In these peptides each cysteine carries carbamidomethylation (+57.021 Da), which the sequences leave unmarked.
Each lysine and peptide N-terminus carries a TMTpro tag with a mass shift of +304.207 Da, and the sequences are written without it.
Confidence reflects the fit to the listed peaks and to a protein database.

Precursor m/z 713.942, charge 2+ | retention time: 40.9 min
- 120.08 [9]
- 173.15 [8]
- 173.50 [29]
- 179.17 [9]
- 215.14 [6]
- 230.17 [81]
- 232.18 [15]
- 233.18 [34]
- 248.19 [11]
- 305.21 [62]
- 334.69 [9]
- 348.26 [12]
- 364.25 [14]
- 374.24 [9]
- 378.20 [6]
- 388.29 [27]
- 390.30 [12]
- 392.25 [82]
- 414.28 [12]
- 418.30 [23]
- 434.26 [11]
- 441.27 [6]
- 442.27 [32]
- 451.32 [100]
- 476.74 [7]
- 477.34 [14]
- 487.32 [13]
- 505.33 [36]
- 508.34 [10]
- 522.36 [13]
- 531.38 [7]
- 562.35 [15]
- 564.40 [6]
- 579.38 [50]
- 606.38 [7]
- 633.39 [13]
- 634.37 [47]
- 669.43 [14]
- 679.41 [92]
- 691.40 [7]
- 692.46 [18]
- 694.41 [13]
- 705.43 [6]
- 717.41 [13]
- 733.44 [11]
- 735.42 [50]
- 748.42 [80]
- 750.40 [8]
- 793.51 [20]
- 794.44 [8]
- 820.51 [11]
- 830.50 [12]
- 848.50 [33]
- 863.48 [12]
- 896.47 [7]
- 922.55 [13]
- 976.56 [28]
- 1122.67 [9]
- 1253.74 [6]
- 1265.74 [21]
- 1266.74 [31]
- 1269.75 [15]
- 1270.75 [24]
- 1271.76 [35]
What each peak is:
m/z 451.32: y1
m/z 392.25: b1
m/z 305.21: tag ion
m/z 735.42: b4
m/z 579.38: y2
m/z 634.37: b3
m/z 505.33: b2
m/z 848.50: b5
m/z 976.56: b6
m/z 793.51: y4
m/z 692.46: y3
m/z 562.35: y2-NH3
m/z 477.34: a2
m/z 364.25: a1
m/z 922.55: y5
m/z 717.41: b4-H2O
m/z 487.32: b2-H2O
m/z 830.50: b5-H2O
m/z 820.51: a5
m/z 606.38: a3
m/z 705.43: prec-NH3^2
Peptide matches:
#1 SIETIQK (confidence 99%)
Elemental formula: C51[13C]14H113N11[15N]4O19; Share of listed intensity explained: 44%; Bonds covered: 6 of 6; Protein: Leucine-rich PPR motif-containing protein, mitochondrial (Lrpprc, Q5SGE0); Protein's organism: Rattus norvegicus; Observed mass: 1425.869 Da

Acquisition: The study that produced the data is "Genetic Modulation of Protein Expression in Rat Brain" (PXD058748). The sample comes from Rattus norvegicus. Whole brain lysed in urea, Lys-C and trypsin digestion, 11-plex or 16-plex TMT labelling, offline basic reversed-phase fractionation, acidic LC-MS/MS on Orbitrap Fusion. Experimental condition: material: whole brain. The enzyme used for digestion was trypsin. Acquired on Orbitrap Fusion with HCD.